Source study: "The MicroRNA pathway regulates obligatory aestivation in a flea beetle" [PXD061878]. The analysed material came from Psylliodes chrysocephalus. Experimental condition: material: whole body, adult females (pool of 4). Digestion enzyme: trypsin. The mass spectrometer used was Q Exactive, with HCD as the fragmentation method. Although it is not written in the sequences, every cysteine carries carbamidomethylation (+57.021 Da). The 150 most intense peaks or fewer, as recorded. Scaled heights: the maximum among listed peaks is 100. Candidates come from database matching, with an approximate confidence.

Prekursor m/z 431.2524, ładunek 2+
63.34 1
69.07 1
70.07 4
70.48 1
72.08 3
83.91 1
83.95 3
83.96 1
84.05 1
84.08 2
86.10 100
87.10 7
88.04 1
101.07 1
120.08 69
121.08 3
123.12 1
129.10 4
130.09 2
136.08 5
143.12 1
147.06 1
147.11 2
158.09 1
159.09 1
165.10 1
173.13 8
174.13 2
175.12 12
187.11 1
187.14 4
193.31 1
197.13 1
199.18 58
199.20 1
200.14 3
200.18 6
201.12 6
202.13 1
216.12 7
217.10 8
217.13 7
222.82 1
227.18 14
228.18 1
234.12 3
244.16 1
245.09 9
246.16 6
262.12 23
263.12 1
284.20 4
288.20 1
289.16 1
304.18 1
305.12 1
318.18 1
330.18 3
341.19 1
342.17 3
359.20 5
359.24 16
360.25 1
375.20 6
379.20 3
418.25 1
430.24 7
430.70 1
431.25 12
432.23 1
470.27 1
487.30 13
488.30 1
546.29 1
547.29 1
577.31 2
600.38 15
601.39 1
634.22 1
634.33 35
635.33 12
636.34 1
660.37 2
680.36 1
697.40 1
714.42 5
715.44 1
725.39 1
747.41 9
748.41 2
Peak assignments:
y_1 175.12
y_2 246.16
y_3 359.24
y_4 487.30
y_5 600.38
y_6 714.42
b_2 262.12
b_3 375.20
y_1-17 158.09
y_4-17 470.27
y_6-17 697.40
b_2-17 245.09
a_2 234.12
p^2+ 431.25
Q-17 immonium 84.05
L/I immonium 86.10
Q immonium 101.07
F immonium 120.08
L/I immonium iso1 87.10
F immonium iso1 121.08
b_2 iso1 263.12
y_3 iso1 360.25
y_4 iso1 488.30
y_5 iso1 601.39
Matches:
* FNLQLAR 99%
Mods: none
Molecular formula: C39H64N12O10
Calculated mass: 860.4868 Da
Matched intensity: 53%
Cleavages seen: 6 of 6
From protein: Small ribosomal subunit protein uS7 domain-containing protein (PSYICH_LOCUS9758, A0A9P0GFY3)
Precursor neutral mass: 860.490 Da
Residues the ladder does not order: none